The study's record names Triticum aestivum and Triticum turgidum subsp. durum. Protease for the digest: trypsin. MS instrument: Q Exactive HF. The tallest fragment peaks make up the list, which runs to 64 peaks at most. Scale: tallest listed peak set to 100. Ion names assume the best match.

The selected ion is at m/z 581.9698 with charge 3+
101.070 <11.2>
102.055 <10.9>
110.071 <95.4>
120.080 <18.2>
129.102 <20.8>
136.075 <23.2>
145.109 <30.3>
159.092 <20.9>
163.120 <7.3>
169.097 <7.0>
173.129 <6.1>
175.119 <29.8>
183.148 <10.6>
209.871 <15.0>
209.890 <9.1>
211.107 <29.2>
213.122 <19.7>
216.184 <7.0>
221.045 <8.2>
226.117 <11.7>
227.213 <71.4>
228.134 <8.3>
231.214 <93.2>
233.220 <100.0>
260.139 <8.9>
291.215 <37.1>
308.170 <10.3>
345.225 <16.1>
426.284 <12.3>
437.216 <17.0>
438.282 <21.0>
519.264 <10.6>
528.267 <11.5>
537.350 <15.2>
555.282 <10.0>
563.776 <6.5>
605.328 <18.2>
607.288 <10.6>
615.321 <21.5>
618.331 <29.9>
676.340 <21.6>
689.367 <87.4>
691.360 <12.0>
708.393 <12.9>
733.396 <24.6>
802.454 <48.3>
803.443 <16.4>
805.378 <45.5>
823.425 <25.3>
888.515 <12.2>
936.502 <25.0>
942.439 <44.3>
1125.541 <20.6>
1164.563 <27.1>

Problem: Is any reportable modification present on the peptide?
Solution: Yes. Present: an iTRAQ 4-plex tag on the N-terminus.

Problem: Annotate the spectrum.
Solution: y1 +R = 175.119, y4 +SAW = 519.264, y4^2+ = 260.139, y5 +V = 618.331, y6 +A = 689.367, y7 +L = 802.454, b1 +[iTRAQ4plex]-Y = 308.170, b2 +E = 437.216, b5 +PAA = 676.340, b6 +E = 805.378, b7 +H = 942.439, b8^2+ +L = 528.267, b9^2+ +A = 563.776, immonium E = 102.055, immonium H = 110.071, immonium Y = 136.075, immonium W = 159.092, intact tag = 145.109

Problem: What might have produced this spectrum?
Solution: [iTRAQ4plex]-YEPAAEHLAVSAWR [secure, 99%]

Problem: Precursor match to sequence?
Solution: By calculation the m/z is 581.9693, which means an error of +0.8 ppm.

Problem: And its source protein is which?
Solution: Stress-related protein (TRITD_2Av1G031290, A0A9R1NKF2, Triticum turgidum), residues 159 to 172; the same sequence is also encoded elsewhere (other genes: 4).